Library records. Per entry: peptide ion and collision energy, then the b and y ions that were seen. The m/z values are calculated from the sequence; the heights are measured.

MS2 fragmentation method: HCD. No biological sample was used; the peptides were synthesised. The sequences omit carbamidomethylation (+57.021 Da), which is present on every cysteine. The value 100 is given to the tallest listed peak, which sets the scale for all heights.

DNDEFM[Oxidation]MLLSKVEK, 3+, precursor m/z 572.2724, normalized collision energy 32
147.11 32 y1
230.08 45 b2
276.16 20 y2
295.68 6 y5^2
345.10 19 b3
352.22 12 y6^2
375.22 21 y3
408.76 6 y7^2
474.28 26 y8^2
503.32 13 y4
547.80 61 y9^2
590.35 69 y5
621.34 71 y10^2
685.86 18 y11^2
703.43 100 y6
743.37 48 y12^2
816.52 61 y7
947.56 61 y8
1094.59 15 y9

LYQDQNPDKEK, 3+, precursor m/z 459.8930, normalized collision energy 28
147.11 9 y1
276.16 7 y2
277.15 19 b2
308.67 11 y5^2
365.69 1 y6^2
404.25 12 y3
405.21 2 b3
429.72 8 y7^2
487.23 21 y8^2
519.28 3 y4
520.24 3 b4
551.26 87 y9^2
551.76 42 b9^2
616.33 32 y5
632.79 100 y10^2
648.30 2 b5
730.37 9 y6
858.43 5 y7
973.46 12 y8

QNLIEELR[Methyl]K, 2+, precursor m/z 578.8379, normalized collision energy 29
147.11 3 y1
243.11 33 b2
317.23 5 y2
344.70 1 y5^2
356.19 29 b3
401.25 15 y6^2
430.31 17 y3
457.79 12 y7^2
469.28 4 b4
505.79 26 b8^2
514.81 8 y8^2
559.36 27 y4
688.40 100 y5
801.48 63 y6
914.57 34 y7
1028.61 8 y8

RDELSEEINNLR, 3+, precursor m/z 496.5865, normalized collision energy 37
175.12 26 y1
272.14 13 b2
288.20 11 y2
301.15 3 b5^2
401.18 61 b3
402.25 20 y3
514.26 40 b4
516.29 100 y4
601.29 25 b5
629.37 49 y5
730.34 47 b6
758.42 29 y6
859.38 44 b7
887.46 6 y7
972.46 1 b8
974.49 3 y8

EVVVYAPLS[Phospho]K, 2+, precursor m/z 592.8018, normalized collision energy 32
147.11 7 y1
229.12 100 b2
314.11 8 y2
328.19 49 b3
524.25 68 y4
595.29 38 y5
758.35 53 y6
857.42 29 y7
956.49 17 y8

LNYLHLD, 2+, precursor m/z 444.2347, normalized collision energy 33
134.04 6 y1
228.13 40 b2
384.19 100 y3
391.20 15 b3
497.27 22 y4
641.34 9 b5
660.34 27 y5
774.38 32 y6

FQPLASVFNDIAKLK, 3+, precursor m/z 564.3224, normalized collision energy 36
147.11 21 y1
260.20 38 y2
276.13 100 b2
388.29 35 y3
401.25 2 y7^2
459.33 68 y4
474.78 13 y8^2
486.27 2 b4
524.31 6 y9^2
557.31 3 b5
567.83 12 y10^2
572.41 42 y5
603.35 18 y11^2
644.34 6 b6
659.89 11 y12^2
687.44 31 y6
708.42 26 y13^2
801.48 53 y7
948.55 97 y8
1047.62 25 y9
1134.65 49 y10
1205.69 80 y11
1318.77 18 y12

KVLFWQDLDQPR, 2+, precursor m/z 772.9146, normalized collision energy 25
175.12 4 y1
228.17 26 b2
272.17 31 y2
341.25 32 b3
400.23 84 y3
488.32 32 b4
515.26 16 y4
529.26 9 y8^2
602.79 5 y9^2
628.34 42 y5
659.33 12 y10^2
674.40 25 b5
708.87 12 y11^2
743.37 42 y6
802.46 14 b6
871.43 66 y7
917.49 20 b7
1030.57 5 b8
1057.51 100 y8
1145.60 45 b9
1204.57 81 y9
1273.66 15 b10
1317.66 81 y10
1416.73 24 y11

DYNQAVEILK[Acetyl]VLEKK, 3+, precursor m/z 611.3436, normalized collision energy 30
147.11 4 y1
275.21 9 y2
279.10 19 b2
393.14 5 b3
404.25 6 y3
450.30 2 y7^2
506.84 6 y8^2
517.33 7 y4
521.20 2 b4
571.36 17 y9^2
592.24 3 b5
616.40 9 y5
620.90 30 y10^2
656.42 51 y11^2
720.45 29 y12^2
777.47 100 y13^2
786.51 11 y6
899.59 15 y7
1012.68 9 y8
1141.72 19 y9
1240.79 10 y10
1311.82 8 y11